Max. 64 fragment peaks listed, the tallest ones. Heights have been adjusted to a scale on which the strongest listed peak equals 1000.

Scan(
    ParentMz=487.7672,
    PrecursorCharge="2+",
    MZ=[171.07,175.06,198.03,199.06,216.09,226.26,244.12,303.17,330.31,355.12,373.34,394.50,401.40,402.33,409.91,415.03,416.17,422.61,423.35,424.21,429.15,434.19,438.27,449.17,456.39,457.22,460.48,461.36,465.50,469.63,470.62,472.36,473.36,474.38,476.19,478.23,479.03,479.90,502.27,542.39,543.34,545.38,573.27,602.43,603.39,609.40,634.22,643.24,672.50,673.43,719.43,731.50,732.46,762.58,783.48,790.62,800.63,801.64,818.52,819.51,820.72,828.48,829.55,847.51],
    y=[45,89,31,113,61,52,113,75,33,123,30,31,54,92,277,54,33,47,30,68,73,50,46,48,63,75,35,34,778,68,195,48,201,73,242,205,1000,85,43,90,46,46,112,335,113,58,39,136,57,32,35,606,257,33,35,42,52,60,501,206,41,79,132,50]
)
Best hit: (cam)-VSEEAVKR (confidence 0.85)
Modifications: carbamidomethylation on the N-terminus | Calculated mass: 973.5193 Da | Intensity explained: 56% | Cleavages seen: 7 of 7 | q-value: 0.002 | Neutral mass: 973.520 Da | Residues whose order the peaks leave open: none
What each peak is: y1 (175.06), y2 (303.17), y3 (402.33), y4 (473.36), y5 (602.43), y6 (731.50), y7 (818.52), y7^2 (409.91), b2 (244.12), b3 (373.34), b4 (502.27), b5 (573.27), b6 (672.50), y4-NH3 (456.39), b3-H2O (355.12), b7-NH3 (783.48), a2 (216.09), parent-H2O^2 (479.03), y4 13C (474.38), y5 13C (603.39), b6 13C (673.43), y6 13C (732.46), y7 13C (819.51)

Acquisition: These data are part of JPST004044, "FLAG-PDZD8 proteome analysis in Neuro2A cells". The origin of the sample is Mus musculus. Conditions of this sample: strain: Neuro2A; material: cells; extract: FLAG immunoprecipitate. Cleavage enzyme: trypsin. Run on LTQ Orbitrap. Fragment m/z values are accurate only to about 0.5.